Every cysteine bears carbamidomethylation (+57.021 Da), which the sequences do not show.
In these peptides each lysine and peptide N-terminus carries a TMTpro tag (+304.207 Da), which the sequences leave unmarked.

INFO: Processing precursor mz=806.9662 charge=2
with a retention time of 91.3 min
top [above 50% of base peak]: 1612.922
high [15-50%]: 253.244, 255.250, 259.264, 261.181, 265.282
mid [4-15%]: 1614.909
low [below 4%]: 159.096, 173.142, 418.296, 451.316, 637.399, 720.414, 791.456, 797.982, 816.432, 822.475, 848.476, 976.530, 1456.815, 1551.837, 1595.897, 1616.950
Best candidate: LSTNAGQWK
Match confidence: 0.90
Alternative assignments: -
PTMs: only the fixed ones; Molecular formula: C60[13C]14H119N15[15N]4O20; Theoretical neutral mass: 1611.9230 Da; Mass error: -3.2 ppm; Intensity explained: 39%; Bond coverage: 6 of 8; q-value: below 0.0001; Neutral mass: 1611.918 Da
Peak labels: 418.296 b1 | 451.316 y1 | 637.399 y2 | 720.414 b4 | 791.456 b5 | 822.475 y4 | 848.476 b6 | 976.530 b7 | 1612.922 p

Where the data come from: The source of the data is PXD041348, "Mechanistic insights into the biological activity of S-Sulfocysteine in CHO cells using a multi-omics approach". Sample origin: Cricetulus griseus. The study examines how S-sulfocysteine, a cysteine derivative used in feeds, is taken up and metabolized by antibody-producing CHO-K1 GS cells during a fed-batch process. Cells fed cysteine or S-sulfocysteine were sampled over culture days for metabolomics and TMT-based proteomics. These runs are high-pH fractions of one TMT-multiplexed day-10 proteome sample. The sample: run type: fraction series; strain: CHO-K1 GS; material: cells; extract: tryptic peptides, high pH reversed-phase fraction; fraction: fraction 4. The digest was prepared with trypsin. Instrument = timsTOF Pro.